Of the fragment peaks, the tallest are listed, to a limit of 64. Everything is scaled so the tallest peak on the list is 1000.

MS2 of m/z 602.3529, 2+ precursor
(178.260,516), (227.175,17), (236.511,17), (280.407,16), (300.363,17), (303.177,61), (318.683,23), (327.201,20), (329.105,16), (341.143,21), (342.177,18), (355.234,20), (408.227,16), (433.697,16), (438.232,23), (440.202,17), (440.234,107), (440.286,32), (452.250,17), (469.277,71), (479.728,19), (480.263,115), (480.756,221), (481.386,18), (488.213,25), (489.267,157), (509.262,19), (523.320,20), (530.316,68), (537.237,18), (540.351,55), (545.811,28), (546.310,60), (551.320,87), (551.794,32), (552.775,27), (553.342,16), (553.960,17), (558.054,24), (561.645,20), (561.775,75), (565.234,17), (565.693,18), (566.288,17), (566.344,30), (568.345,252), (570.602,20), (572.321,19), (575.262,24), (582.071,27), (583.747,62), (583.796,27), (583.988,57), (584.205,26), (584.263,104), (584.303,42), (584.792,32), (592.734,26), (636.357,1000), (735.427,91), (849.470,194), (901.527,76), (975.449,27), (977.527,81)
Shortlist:
  IIQNVPVHQR [high]
PTMs: none
Formula: C53H90N18O14
Calculated mass: 1202.6884 Da
Source protein: Protein furry homolog-like (FRYL, O94915)
Location: 1051-1060
Observed mass: 1202.691 Da
Peaks accounted for: 227.175 [b2], 303.177 [y2], 318.683 [y5++], 342.177 [int QNV], 355.234 [b3], 440.234 [y3], 452.250 [b4-NH3], 469.277 [b4], 480.756 [y8-NH3++], 489.267 [y8++], 540.351 [a5], 545.811 [y9++], 551.320 [b5-NH3], 568.345 [b5], 636.357 [y5], 735.427 [y6], 849.470 [y7], 901.527 [b8], 977.527 [y8]

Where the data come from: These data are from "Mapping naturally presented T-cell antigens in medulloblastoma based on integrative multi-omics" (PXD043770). Sampled organism(s): Homo sapiens. Experimental condition: material: brain tumor tissue; clinical group: medulloblastoma; extract: HLA class I immunoprecipitation (W6/32). Peptides analyzed as is, no protease digest. Instrument: Orbitrap Fusion Lumos, CID.